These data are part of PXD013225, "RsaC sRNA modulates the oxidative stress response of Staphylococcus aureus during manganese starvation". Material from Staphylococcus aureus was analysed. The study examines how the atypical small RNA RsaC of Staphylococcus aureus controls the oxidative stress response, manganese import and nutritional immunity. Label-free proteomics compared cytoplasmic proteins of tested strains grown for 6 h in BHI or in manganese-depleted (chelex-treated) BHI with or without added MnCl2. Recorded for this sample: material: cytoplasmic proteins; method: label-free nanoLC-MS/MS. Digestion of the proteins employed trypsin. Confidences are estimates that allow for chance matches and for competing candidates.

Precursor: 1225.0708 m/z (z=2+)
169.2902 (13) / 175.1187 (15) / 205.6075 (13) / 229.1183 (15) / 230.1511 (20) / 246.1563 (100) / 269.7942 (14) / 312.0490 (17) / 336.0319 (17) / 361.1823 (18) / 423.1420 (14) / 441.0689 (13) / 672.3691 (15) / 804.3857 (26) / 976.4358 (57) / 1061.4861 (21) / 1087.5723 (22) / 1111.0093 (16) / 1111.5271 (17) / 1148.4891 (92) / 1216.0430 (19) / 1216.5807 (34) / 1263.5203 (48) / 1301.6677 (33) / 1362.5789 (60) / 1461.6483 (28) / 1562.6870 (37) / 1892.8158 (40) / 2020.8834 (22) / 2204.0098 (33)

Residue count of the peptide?
Its length is 23 residues.

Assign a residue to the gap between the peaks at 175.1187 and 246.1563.
The difference is 71.0376, which corresponds to alanine (A), residue mass 71.0371.

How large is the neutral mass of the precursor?
2448.127 Da, i.e. (m/z − 1.00728) × 2.

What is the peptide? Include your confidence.
VEVTKDNTTVVDGDGDENSIDAR - almost certain, 99%

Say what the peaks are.
y(1) = 175.1187, b(2) = 229.1183, int TK = 230.1511, y(2) = 246.1563, y(3) = 361.1823, b(6) = 672.3691, y(7) = 804.3857, y(9) = 976.4358, y(20)++ = 1061.4861, b(10) = 1087.5723, y(21)++ = 1111.0093, y(11) = 1148.4891, prec-H2O++ = 1216.0430, prec-NH3++ = 1216.5807, y(12) = 1263.5203, b(12) = 1301.6677, y(13) = 1362.5789, y(14) = 1461.6483, y(15) = 1562.6870, y(18) = 1892.8158, y(19) = 2020.8834, b(21) = 2204.0098

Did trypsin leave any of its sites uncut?
It contains 1, located after K5.